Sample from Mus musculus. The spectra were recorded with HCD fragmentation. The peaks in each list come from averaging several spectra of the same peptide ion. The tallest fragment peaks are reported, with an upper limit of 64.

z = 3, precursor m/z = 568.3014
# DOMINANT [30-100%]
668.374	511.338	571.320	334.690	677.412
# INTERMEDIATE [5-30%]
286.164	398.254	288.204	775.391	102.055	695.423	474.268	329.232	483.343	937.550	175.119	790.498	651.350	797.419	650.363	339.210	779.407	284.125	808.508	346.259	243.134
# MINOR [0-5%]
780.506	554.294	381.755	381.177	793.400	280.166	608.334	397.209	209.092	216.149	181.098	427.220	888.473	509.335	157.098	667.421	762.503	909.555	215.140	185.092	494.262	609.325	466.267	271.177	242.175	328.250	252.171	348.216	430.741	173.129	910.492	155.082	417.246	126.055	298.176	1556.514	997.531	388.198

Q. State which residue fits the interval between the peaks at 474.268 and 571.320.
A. A gap of 97.052 fits proline (P), residue mass 97.053.

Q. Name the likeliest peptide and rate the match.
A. [+144.1021]-ALS[+79.9663]LPSLEPPGELR
How sure: very high, 99%
Alternatives: nothing close

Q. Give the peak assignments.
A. 175.119 is y(1), 288.204 is y(2), 417.246 is y(3), 474.268 is y(4), 571.320 is y(5), 286.164 is y(5)++, 668.374 is y(6), 334.690 is y(6)++, 797.419 is y(7), 997.531 is y(9), 216.149 is b(1), 329.232 is b(2), 793.400 is b(6), 271.177 is y(2)-NH3, 554.294 is y(5)-NH3, 650.363 is y(6)-H2O, 651.350 is y(6)-NH3, 779.407 is y(7)-H2O, 398.254 is b(3)-H3PO4, 511.338 is b(4)-H3PO4, 695.423 is b(6)-H3PO4, 775.391 is b(6)-H2O, 808.508 is b(7)-H3PO4, 888.473 is b(7)-H2O, 937.550 is b(8)-H3PO4, 155.082 is internal PG, 157.098 is internal PS-CO, 185.092 is internal PS, 215.140 is internal LE-CO, 243.134 is internal LE, 280.166 is internal LPS-H2O, 284.125 is internal PGE, 298.176 is internal LPS, 381.177 is internal EPPG, 397.209 is internal PGEL, 427.220 is internal PSLE, 494.262 is internal PPGEL, 102.055 is E immonium

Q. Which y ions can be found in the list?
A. y1, y2, y3, y4, y5, y6, y7 and y9.

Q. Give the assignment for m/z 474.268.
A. m/z 474.268 is assigned as y(4), that is, the last 4 residues (GELR), charge 1+.

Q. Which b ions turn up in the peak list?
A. b1, b2 and b6.

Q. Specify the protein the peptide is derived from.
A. Docking protein 3 (Dok3, Q9QZK7), residues 272 to 285.